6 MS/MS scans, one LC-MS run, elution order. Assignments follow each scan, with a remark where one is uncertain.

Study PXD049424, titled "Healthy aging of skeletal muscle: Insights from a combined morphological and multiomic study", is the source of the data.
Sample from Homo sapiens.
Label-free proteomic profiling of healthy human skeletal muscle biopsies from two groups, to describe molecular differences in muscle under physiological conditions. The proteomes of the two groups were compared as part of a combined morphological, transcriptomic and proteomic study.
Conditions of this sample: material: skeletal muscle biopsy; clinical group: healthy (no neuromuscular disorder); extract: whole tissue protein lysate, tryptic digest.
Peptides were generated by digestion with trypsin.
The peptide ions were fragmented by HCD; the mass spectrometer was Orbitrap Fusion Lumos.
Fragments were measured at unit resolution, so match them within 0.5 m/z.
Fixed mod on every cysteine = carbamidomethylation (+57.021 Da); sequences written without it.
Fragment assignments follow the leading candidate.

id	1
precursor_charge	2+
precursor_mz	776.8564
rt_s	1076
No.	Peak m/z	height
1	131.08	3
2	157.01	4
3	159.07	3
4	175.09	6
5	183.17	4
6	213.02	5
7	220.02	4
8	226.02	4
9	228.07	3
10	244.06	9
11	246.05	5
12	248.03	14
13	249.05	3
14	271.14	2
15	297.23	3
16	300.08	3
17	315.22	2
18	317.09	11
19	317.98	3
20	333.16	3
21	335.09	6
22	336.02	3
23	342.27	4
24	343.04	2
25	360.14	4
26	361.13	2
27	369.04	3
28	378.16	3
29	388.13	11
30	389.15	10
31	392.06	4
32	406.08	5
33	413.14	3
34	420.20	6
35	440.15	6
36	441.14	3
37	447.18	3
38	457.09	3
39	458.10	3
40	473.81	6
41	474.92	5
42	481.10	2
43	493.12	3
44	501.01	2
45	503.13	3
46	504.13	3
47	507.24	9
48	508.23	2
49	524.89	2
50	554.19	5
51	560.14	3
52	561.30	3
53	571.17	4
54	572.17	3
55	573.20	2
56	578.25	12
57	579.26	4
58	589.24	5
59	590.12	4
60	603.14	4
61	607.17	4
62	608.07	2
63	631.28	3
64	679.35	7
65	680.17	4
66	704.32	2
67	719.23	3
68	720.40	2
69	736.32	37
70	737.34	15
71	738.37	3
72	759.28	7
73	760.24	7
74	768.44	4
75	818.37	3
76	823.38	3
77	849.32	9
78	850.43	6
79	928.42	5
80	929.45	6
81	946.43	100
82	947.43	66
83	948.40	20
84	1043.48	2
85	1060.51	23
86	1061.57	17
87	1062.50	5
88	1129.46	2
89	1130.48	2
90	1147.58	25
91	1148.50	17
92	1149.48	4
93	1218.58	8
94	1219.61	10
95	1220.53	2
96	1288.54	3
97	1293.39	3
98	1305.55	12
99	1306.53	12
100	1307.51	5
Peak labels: 946.43 y10, 947.43 y10 13C, 736.32 y8, 1147.58 y12, 1060.51 y11, 1148.50 y12 13C, 1061.57 y11 13C, 737.34 y8 13C, 248.03 b2, 578.25 y6, 1305.55 y14, 1306.53 y14 13C, 388.13 b4-H2O, 317.09 b3-H2O, 849.32 y9, 507.24 y5, 1218.58 y13, 679.35 y7, 850.43 y9 13C, 420.20 y4, 929.45 y10-NH3, 335.09 b3, 175.09 y1, 589.24 b6-H2O, 928.42 y10-H2O, 406.08 b4, 246.05 y2, 220.02 a2, 680.17 y7 13C, 607.17 b6, 228.07 y2-H2O, 333.16 y3, 1288.54 y14-NH3, 493.12 b5, 378.16 a4, 1043.48 y11-NH3, 1129.46 y12-H2O, 1220.53 b13, 508.23 y5 13C, 704.32 b7, 315.22 y3-H2O
Leading candidate: SCSASNPLGTASSSAR
Conf.: confident, 99%
Other contenders: n/a
Error: +2.3 ppm

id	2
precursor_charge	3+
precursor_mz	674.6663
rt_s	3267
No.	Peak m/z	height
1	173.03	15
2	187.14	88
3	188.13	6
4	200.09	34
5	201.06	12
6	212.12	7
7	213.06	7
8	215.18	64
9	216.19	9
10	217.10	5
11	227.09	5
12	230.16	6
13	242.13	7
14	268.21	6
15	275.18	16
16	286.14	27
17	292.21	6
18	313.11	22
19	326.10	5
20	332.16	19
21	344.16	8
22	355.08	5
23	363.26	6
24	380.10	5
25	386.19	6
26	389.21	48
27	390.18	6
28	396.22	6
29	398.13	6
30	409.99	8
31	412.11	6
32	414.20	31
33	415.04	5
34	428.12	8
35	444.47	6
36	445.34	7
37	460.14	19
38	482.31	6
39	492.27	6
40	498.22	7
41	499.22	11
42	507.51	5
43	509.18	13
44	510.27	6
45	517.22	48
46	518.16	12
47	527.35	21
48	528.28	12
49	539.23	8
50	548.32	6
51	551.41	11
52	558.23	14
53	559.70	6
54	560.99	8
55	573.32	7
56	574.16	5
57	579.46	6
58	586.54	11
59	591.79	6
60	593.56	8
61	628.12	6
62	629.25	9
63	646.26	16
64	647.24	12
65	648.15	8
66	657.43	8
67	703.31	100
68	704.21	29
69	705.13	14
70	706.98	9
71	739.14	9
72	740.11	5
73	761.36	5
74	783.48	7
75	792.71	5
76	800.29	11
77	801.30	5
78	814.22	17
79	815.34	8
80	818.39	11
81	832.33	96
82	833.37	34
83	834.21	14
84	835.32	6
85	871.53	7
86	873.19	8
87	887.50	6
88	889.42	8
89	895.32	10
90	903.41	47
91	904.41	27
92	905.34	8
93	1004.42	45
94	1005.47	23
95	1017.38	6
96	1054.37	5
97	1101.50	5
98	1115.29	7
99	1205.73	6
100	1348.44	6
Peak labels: 703.31 y9, 832.33 y10, 187.14 a2, 215.18 b2, 517.22 y7, 389.21 y5, 903.41 y11, 1004.42 y12, 200.09 y2-H2O, 833.37 y10 13C, 414.20 b4, 704.21 y9 13C, 286.14 b3, 1005.47 y12 13C, 527.35 b5, 332.16 y4, 460.14 y6, 646.26 y8, 275.18 y3, 558.23 y13-H2O^2, 509.18 b5-H2O, 518.16 y7 13C, 499.22 y7-H2O, 551.41 b11-H2O^2, 818.39 b8, 629.25 y8-NH3, 889.42 b9, 871.53 b9-H2O, 268.21 b3-H2O, 396.22 b4-H2O, 390.18 y5 13C, 386.19 a4, 1101.50 b11-H2O, 761.36 b7, 415.04 b4 13C
Leading candidate: TLAQLFSGAQ[Deamidated]TAEGEGAGGGAK
Conf.: possible, 50%
Other contenders: TLAQLFSGAQTAEGEGAGGGAK at M+1 (possible, 40%)
The 1 Da shift has two readings: isotope or deamidation.

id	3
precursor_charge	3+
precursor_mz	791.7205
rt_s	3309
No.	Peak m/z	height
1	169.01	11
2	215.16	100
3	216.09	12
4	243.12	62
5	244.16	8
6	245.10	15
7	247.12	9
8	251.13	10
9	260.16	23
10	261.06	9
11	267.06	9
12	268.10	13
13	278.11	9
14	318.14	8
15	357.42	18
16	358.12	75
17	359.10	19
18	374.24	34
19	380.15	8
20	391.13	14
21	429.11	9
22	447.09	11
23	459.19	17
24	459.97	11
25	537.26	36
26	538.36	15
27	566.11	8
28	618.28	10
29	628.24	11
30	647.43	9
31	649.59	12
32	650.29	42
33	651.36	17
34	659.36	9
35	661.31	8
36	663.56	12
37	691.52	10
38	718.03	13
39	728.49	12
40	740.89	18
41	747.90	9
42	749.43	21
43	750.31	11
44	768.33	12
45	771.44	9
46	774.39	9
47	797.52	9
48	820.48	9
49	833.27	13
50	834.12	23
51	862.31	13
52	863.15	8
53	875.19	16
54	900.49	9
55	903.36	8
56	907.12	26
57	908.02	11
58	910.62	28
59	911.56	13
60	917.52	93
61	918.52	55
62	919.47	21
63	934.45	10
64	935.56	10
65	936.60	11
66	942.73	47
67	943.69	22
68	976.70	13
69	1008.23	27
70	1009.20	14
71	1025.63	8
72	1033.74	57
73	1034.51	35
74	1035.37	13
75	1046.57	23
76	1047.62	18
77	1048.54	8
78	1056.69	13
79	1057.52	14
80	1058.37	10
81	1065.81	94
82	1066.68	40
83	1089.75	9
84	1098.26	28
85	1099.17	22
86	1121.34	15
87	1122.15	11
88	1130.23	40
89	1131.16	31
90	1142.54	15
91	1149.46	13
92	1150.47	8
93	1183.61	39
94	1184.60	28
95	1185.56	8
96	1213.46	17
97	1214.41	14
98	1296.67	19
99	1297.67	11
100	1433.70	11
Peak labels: 215.16 a2, 1065.81 y18^2, 917.52 y8, 358.12 b3, 243.12 b2, 942.73 y16^2, 650.29 y5, 1130.23 y19^2, 1183.61 y10, 537.26 y4, 374.24 y3, 1184.60 y10 13C, 1008.23 y17^2, 907.12 y15^2, 260.16 y2, 1046.57 y9, 749.43 y6, 359.10 b3 13C, 1296.67 y11, 1047.62 y9 13C, 651.36 y5 13C, 538.36 y4 13C, 862.31 b15^2, 728.49 b12^2, 1297.67 y11 13C, 1433.70 y12, 750.31 y6 13C, 900.49 y8-NH3, 820.48 y7
Leading candidate: IEDMAM[Oxidation]MTHLHEPAVLYNLK at M+1
Conf.: probable, 90%
Other contenders: n/a

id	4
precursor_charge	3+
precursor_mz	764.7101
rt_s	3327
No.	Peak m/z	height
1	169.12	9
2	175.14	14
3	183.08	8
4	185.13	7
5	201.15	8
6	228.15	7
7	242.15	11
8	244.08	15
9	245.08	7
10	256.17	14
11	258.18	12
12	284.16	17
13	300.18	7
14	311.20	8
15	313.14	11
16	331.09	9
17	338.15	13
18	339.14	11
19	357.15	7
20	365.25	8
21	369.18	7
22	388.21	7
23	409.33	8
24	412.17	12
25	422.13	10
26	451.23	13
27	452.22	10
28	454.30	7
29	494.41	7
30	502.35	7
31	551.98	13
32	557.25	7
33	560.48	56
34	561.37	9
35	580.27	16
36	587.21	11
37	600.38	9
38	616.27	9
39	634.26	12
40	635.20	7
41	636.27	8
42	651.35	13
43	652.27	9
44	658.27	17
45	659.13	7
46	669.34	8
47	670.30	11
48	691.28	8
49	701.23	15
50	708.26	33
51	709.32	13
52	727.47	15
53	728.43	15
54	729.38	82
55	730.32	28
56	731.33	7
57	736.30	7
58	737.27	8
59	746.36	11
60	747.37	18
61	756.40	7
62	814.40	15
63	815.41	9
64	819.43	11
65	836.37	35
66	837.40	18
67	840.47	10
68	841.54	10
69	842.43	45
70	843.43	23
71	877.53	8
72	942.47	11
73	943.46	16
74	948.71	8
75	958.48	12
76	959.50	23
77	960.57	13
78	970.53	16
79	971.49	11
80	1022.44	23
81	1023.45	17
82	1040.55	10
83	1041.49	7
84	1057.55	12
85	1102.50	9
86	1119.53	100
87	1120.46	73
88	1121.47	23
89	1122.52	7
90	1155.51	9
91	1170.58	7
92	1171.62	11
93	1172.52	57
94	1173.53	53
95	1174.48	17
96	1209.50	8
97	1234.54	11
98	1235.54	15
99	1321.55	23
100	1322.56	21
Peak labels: 1119.53 y8, 729.38 b7, 1120.46 y8 13C, 1172.52 b11, 560.48 y8^2, 1173.53 b11 13C, 842.43 b8, 836.37 y6, 708.26 y5, 730.32 b7 13C, 843.43 b8 13C, 1022.44 y7, 1321.55 y10, 1322.56 y10 13C, 837.40 y6 13C, 658.27 b6, 1023.45 y7 13C, 580.27 y4, 970.53 b9, 814.40 a8, 175.14 y1, 338.15 y2, 709.32 y5 13C, 451.23 y3, 1057.55 b10, 242.15 a2, 587.21 b5, 971.49 b9 13C, 1234.54 y9, 1102.50 y8-NH3, 365.25 b7^2, 691.28 y5-NH3, 659.13 b6 13C
Leading candidate: IREGMAALQSDPWQQELYR at M+1
Conf.: possible, 60%
Other contenders: IREGMAALQSDPWQQ[Deamidated]ELYR (unlikely, 15%); IREGMAALQSDPWQ[Deamidated]QELYR (unlikely, 10%)

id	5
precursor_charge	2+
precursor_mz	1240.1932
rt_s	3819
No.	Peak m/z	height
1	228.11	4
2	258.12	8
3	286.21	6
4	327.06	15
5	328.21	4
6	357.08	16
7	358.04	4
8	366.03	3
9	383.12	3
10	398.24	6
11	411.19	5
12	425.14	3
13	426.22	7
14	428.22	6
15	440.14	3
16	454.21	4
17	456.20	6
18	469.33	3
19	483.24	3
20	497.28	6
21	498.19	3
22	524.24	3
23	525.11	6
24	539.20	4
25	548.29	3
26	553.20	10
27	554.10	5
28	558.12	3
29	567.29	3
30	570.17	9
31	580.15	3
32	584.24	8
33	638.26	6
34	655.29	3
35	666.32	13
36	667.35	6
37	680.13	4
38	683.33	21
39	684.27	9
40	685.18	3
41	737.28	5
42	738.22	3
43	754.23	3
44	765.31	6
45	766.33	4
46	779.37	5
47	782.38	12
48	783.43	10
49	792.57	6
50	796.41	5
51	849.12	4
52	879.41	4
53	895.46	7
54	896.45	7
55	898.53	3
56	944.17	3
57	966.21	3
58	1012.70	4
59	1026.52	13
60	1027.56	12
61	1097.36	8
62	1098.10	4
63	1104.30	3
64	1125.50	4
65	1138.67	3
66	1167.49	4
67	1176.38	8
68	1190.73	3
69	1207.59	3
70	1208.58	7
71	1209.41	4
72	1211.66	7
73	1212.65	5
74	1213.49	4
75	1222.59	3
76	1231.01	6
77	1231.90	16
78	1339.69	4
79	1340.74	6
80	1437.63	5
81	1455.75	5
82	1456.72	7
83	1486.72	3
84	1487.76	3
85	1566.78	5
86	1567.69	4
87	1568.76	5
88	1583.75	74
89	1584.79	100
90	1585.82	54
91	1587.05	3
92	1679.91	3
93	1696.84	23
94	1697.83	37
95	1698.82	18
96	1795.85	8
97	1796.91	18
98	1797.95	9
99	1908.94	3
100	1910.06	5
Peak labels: 1583.75 y13, 1696.84 y14, 357.08 b4, 1026.52 y8, 666.32 b7-H2O, 553.20 b6-H2O, 684.27 b7, 1795.85 y15, 1097.36 y19^2, 258.12 a3, 1211.66 y10, 896.45 b9, 428.22 a5, 286.21 b3, 765.31 b8-H2O, 456.20 b5, 1566.78 y13-NH3, 1212.65 y10 13C, 1567.69 y13-NH3 13C, 1339.69 y11, 879.41 b9-NH3, 358.04 b4 13C, 1487.76 y12 13C, 1908.94 y16, 898.53 y15^2, 1190.73 y21^2, 1486.72 y12, 685.18 b7 13C, 1679.91 y14-NH3
Leading candidate: VGEAVN[Deamidated]LVIPFQGKPRPELTWK
Conf.: possible, 60%
Other contenders: n/a

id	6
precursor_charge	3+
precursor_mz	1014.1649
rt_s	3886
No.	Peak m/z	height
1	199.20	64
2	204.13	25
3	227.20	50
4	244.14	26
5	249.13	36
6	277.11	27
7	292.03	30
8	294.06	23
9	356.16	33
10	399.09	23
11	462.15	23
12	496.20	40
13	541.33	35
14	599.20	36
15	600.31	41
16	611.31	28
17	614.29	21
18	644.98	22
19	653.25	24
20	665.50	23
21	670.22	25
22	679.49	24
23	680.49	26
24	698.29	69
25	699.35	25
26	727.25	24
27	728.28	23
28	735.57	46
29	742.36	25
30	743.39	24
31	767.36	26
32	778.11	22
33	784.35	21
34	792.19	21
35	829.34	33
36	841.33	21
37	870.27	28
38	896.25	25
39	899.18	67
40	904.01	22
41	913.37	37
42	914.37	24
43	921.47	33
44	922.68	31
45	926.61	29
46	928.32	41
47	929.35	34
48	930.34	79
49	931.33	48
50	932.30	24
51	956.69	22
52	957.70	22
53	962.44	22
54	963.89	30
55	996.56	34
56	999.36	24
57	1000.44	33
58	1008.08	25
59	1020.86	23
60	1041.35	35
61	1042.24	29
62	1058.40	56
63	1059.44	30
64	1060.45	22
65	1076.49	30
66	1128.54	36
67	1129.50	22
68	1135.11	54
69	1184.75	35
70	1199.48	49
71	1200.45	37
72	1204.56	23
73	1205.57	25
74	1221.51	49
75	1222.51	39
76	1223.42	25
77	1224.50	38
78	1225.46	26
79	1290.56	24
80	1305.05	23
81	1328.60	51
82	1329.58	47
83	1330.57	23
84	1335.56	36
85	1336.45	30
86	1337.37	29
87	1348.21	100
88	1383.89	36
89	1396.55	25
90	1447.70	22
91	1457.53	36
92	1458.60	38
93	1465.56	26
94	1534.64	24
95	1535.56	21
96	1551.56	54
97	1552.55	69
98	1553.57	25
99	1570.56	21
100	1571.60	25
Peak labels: 1328.60 y12, 1199.48 y11, 1221.51 b22^2, 1329.58 y12 13C, 735.57 b13^2, 600.31 b10^2 or y11^2, 928.32 y8, 1458.60 y13 13C, 1200.45 y11 13C, 599.20 y5, 1128.54 y10, 1457.53 y13, 356.16 b3, 870.27 b7, 1571.60 y14 13C, 742.36 b6, 1008.08 p-H2O^3, 204.13 y2, 999.36 y9, 1020.86 b18^2, 462.15 y4, 956.69 b17^2, 1129.50 y10 13C, 841.33 y7, 614.29 y17^3 or b16^3, 1570.56 y14, 792.19 b14^2
Leading candidate: KQVEQEKSELQAALEEAEASLEHEEGK at M+1
Conf.: likely, 80%
Other contenders: KQVEQ[Deamidated]EKSELQAALEEAEASLEHEEGK (unlikely, 5%)